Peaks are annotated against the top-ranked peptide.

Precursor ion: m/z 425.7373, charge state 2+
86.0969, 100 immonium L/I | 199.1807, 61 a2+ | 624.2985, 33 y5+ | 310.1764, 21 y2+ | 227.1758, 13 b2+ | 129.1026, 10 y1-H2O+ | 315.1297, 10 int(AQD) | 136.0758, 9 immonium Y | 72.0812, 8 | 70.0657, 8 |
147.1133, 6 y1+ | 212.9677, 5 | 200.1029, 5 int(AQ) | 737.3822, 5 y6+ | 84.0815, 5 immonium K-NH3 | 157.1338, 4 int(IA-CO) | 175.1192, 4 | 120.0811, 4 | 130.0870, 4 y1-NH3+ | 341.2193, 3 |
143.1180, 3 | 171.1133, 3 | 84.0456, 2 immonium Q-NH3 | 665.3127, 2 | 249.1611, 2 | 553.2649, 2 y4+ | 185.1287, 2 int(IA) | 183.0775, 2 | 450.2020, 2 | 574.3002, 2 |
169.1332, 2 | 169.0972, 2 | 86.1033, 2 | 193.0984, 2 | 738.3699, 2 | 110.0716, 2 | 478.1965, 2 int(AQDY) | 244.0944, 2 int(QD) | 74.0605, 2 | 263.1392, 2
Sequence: LIAQDYK
Estimated confidence: toss-up
Other contenders: LLAQDYK, toss-up
The I/L forms fit the peaks equally well.
Precursor neutral mass: 849.460 Da

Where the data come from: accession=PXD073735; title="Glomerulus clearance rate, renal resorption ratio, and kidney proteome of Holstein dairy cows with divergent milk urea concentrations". Sample species: Bos taurus. Conditions of this sample: strain: German Holstein; material: kidney cortex and medulla; medium: total mixed ration, 15% crude protein. The sample was digested using trypsin. Which instrument? Q Exactive HF.